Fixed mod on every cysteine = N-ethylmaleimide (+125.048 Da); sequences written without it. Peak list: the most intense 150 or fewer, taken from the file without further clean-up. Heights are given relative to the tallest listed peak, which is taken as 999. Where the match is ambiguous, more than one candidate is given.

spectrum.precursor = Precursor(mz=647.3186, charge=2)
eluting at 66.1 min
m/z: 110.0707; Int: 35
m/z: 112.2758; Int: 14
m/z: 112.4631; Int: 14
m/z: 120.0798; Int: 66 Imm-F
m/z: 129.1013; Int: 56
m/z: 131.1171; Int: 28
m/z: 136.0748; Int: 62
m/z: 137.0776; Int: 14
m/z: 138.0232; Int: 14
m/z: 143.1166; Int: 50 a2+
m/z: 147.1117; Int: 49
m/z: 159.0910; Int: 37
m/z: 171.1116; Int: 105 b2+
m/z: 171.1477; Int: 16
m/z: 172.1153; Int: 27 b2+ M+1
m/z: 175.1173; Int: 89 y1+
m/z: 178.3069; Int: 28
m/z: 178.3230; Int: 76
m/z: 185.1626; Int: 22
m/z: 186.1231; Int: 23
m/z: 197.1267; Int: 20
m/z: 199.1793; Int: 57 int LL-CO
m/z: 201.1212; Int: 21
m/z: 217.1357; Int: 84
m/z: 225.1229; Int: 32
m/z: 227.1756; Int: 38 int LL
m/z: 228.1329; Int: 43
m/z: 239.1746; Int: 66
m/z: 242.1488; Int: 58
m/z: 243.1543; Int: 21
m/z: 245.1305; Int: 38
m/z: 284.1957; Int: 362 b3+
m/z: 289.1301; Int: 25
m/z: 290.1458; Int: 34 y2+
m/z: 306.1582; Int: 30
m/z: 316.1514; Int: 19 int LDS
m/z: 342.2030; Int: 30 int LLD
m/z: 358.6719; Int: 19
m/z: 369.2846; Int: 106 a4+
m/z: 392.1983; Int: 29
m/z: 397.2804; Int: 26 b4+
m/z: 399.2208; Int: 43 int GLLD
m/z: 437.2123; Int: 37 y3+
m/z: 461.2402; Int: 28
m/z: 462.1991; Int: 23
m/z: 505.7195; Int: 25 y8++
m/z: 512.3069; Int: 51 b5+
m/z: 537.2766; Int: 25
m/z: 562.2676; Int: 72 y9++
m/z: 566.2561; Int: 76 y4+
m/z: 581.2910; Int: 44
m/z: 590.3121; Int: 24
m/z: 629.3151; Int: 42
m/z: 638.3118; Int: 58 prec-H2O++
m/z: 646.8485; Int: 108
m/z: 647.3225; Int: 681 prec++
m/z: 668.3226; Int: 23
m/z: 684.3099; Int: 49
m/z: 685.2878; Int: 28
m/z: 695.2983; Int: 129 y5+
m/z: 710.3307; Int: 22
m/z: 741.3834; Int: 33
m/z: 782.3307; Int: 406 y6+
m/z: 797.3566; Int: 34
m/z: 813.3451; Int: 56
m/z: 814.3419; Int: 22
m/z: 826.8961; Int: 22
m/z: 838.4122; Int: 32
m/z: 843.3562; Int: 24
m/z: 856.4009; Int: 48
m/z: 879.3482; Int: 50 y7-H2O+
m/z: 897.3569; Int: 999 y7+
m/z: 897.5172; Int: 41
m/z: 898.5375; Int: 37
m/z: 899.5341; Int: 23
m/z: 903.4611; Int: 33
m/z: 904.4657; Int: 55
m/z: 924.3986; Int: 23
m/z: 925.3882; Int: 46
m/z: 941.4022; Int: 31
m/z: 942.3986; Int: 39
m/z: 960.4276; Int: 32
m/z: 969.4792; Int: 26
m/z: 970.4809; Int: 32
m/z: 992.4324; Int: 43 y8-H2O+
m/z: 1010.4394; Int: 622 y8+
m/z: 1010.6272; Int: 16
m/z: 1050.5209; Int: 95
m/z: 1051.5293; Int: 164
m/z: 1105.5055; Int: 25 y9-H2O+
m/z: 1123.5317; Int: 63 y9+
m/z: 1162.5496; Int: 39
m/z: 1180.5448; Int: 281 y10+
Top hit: LGLLDSEEFDR
Posterior probability: 99%
Modifications: none; Theoretical neutral mass: 1292.6248 Da; Matched intensity: 66%; Source protein: fumarate hydratase (FGENESH: predicted gene_5.217, A0A0K3CHZ0); Organism: Rhodotorula toruloides; Neutral mass: 1292.623 Da; Peptide ends: one end was not made by the enzyme; Order not shown by the fragments: none

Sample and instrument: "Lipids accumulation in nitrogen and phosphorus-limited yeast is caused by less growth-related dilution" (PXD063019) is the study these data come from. Species in the dataset: Yarrowia lipolytica and Rhodotorula toruloides. Sample conditions: strain: IFO0880; material: cells; method: label-free data-dependent acquisition, Orbitrap Fusion Lumos. Digest: trypsin. The technique used to fragment the peptides was HCD.